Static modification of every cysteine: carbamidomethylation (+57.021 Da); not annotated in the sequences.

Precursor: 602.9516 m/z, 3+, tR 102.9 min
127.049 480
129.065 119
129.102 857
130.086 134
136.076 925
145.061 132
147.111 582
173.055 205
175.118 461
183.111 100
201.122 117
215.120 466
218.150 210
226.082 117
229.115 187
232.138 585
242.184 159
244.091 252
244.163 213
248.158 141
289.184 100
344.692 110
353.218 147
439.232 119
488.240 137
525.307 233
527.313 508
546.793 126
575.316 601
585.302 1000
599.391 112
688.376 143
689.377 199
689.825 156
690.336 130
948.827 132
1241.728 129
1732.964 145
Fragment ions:
147.111,y1
218.150,y2
289.184,y3
525.307,y5
688.376,y6
344.692,y6++
546.793,y9++
173.055,b2
129.102,y1-H2O
130.086,y1-NH3
201.122,y2-NH3
145.061,a2
136.076,imm(Y)
Sequence: GDQQGNDYQIYHVAAK - 0.90
PTMs: none | Calculated monoisotopic mass: 1805.8333 Da | Intensity explained: 36% | Cleavages seen: 7 of 15 | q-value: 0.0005 | Source protein: Prolyl 4-hydroxylase alpha subunit Fe(2+) 2OG dioxygenase domain-containing protein (TRIADDRAFT_64016, B3RZK4) | Residues whose order the peaks leave open: G1-D2, Q3-D7, Y8-I10, H12-V13

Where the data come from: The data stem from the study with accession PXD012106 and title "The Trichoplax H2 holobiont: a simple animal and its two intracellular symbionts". The specimen is from Trichoplax sp. H2. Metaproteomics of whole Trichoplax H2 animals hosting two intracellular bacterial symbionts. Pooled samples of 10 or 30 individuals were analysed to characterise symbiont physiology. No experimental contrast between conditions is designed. Conditions of this sample: material: whole animals. Proteins were proteolysed with trypsin. Mass spectrometer Q Exactive, fragmentation HCD.